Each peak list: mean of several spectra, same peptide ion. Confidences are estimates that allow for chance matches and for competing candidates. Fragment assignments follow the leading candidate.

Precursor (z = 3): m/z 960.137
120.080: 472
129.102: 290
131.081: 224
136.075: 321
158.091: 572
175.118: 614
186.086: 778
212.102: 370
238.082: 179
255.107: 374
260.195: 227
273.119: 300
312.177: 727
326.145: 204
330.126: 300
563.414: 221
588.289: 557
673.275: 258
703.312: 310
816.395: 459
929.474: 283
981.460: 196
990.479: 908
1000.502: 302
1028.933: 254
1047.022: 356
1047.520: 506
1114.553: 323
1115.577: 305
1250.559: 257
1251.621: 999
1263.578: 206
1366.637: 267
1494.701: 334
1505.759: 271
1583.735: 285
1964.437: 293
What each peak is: y(10) at 1251.62, y(17)++ at 990.48, b(2) at 186.09, y(2) at 312.18, y(1) at 175.12, a(2) at 158.09, y(4) at 588.29, y(18)++ isotope at 1047.52, immonium F at 120.08, y(6) at 816.40, b(3)-H2O at 255.11, y(18)++ at 1047.02, y(12) at 1494.70, y(9) at 1114.55, y(5) at 703.31, y(8) at 1000.50, int. AEE at 330.13, b(3) at 273.12, y(7) at 929.47, y(11) at 1366.64, b(7) at 673.28, b(4)-H2O at 326.15, y(17)-H2O++ at 981.46
Putative IDs:
  NASAEEAIIGTDVLQDHNAILDFEHR, 99%
Modifications: none | Chemical formula: C123H192N36O44 | Calculated monoisotopic mass: 2877.3893 Da | Share of listed intensity explained: 74% | Cleavages seen: 16 of 25 | Protein: Retroviral-like aspartic protease 1 (ASPRV1, Q53RT3) | Organism: Homo sapiens | Stretches of unproven order: N1-A2, A4-A7, G10-L14, F23-E24

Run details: The sample was prepared from Homo sapiens. Which fragmentation method? HCD.